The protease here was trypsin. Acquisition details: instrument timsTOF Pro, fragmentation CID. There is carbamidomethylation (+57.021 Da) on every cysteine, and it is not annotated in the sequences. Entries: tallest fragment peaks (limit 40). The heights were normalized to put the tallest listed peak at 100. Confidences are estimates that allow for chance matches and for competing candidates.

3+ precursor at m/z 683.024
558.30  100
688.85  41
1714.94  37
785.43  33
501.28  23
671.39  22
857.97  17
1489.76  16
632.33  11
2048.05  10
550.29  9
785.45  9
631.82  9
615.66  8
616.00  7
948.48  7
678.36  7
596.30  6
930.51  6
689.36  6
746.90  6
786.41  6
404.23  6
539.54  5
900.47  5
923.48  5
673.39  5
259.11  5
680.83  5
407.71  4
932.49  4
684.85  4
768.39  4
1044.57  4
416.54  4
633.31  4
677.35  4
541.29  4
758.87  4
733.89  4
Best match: ANM(+15.99)PDKIISLYNIGPAASR (high, 90%)
Mods: oxidation on M3
Chemical formula: C89H147N25O28S
Calculated monoisotopic mass: 2046.0568 Da
Share of listed intensity explained: 70%
Bond coverage: 7 of 18
Precursor neutral mass: 2046.050 Da
Stretches of unproven order: A1-M3, P4-L10, A16-R19
Ion assignments: 404.23: y4; 501.28: y5; 541.29: b10-H2O^2+; 550.29: b10^2+; 558.30: y6; 631.82: b11^2+; 671.39: y7; 677.35: p-NH3^3+; 688.85: b12^2+; 768.39: y8-NH3; 785.43: y8; 857.97: y16^2+; 948.48: y9; 1489.76: b13; 1714.94: y16